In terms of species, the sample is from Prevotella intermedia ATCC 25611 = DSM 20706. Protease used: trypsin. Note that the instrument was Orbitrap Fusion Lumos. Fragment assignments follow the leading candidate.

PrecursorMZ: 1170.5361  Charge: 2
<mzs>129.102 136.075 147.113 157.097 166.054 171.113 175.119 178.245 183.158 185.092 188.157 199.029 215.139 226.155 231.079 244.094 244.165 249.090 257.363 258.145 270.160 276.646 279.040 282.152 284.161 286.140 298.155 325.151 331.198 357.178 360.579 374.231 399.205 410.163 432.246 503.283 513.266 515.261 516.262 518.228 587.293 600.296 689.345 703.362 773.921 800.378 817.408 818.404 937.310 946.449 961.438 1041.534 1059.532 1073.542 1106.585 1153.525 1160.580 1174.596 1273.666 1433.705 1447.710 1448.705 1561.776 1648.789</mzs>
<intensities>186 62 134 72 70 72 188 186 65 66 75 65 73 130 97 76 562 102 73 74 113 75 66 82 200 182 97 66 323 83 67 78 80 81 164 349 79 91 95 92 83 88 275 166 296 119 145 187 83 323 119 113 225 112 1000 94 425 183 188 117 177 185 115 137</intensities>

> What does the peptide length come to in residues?
A total of 21 residues.

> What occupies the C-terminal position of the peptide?
Lysine, written K.

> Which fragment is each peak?
147.113 y1, 244.165 y2, 331.198 y3, 432.246 y4, 503.283 y5, 689.345 y7, 817.408 y8, 946.449 y9, 1059.532 y10, 1160.580 y11, 1273.666 y12, 1447.710 y13, 1648.789 y15, 129.102 y1-H2O, 226.155 y2-H2O, 800.378 y8-NH3, 284.161 b3-H2O, 157.097 internal-SP-CO, 185.092 internal-SP, 215.139 internal-IT, 231.079 internal-TM(ox)-H2O, 244.094 internal-NE, 249.090 internal-TM(ox), 286.140 internal-TSP, 357.178 internal-ATSP, 1448.705 y13 iso1

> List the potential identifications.
LSTM(ox)NESNC(pam)ITLEQGEATSPK
Assignment confidence: 0.90

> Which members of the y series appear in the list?
y1, y2, y3, y4, y5, y7, y8, y9, y10, y11, y12, y13 and y15.

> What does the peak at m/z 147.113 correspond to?
m/z 147.113: y1, the last residue (K), charge 1+.

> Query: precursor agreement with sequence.
The calculated m/z comes out at 1170.5383, for an error of -1.9 ppm.